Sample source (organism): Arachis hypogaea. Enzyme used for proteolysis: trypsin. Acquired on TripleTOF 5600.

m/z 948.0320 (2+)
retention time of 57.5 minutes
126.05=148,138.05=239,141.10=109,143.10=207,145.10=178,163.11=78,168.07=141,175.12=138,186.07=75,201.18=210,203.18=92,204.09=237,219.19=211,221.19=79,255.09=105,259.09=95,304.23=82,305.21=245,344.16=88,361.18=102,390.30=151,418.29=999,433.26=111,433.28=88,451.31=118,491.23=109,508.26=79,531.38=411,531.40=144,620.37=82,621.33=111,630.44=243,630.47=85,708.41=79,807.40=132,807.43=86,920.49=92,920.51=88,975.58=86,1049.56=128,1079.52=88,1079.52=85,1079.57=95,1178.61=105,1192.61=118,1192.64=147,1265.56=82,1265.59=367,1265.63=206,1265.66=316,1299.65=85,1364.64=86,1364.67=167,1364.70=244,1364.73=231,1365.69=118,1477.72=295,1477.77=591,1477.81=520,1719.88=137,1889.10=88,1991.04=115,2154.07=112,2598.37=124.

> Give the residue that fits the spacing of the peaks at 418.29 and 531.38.
Measured gap 113.09 versus residue mass 113.08: a match to leucine or isoleucine (L/I).

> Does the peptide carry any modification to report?
Yes, namely an iTRAQ 8-plex tag on the N-terminus.

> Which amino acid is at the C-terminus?
R (arginine).

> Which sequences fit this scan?
[+304.2054]-LLVSEELWLFGER
Est. probability: 0.99

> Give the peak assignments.
418.29 [b1], 1477.77 [y12], 531.38 [b2], 305.21 [cleaved tag], 1364.70 [y11], 630.44 [b3], 1265.63 [y10], 390.30 [a1], 175.12 [y1], 1049.56 [y8], 621.33 [y5], 491.23 [y4-NH3], 1178.61 [y9], 361.18 [y3], 920.49 [y7], 344.16 [y3-NH3], 807.43 [y6], 975.58 [b6]

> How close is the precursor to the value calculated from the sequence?
Referenced to the computed m/z of 948.0326, the error is -0.7 ppm.

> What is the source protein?
phosphoenolpyruvate carboxylase (PEPC3, C9W979), residues 842 to 854 (other genes whose proteins hold it: 2).

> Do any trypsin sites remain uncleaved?
Zero.